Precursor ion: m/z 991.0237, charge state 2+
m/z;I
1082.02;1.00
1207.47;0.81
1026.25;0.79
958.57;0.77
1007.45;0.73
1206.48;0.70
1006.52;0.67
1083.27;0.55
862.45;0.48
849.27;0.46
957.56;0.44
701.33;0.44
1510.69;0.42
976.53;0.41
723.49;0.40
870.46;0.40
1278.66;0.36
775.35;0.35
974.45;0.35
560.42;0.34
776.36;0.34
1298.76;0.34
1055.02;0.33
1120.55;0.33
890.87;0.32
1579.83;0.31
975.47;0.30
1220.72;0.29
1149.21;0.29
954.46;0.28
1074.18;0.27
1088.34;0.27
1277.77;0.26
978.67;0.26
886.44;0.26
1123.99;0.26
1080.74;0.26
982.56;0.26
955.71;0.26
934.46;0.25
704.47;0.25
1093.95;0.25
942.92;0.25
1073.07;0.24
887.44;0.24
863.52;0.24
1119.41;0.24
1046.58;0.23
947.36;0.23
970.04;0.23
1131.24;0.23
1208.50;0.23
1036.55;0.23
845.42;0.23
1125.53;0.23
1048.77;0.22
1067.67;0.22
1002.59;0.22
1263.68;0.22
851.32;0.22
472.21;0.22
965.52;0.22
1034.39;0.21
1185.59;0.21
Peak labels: 1006.52: y8, 1119.41: y9, 560.42: y9++, 1206.48: y10, 1277.77: y11, 472.21: b2, 704.47: b4, 775.35: b5, 862.45: b6, 957.56: b7-H2O, 1298.76: b10-H2O, 863.52: b6 13C
Peptide: (tmt)-ELTMASLPFPFDVER
Confidence: fairly high, 90%
Modified residues: a TMT 6/10/11-plex tag on the N-terminus; Precursor error: +5.0 ppm; Cleavages seen: 5 of 14; Order not shown by the fragments: E1-L2, T3-M4, P8-R15

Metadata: Organism(s): Mus musculus. The study developed a mass spectrometric method to detect selenium incorporated into proteins in place of sulfur, focusing on thermogenic adipose tissue in mice. It examined facultative selenocysteine incorporation at cysteine sites such as UCP1 C253 and the effect of dietary selenium supplementation. The proteins were cleaved with trypsin. Setup: LTQ Orbitrap Velos, CID. Fragments were measured at unit resolution, so match them within 0.5 m/z.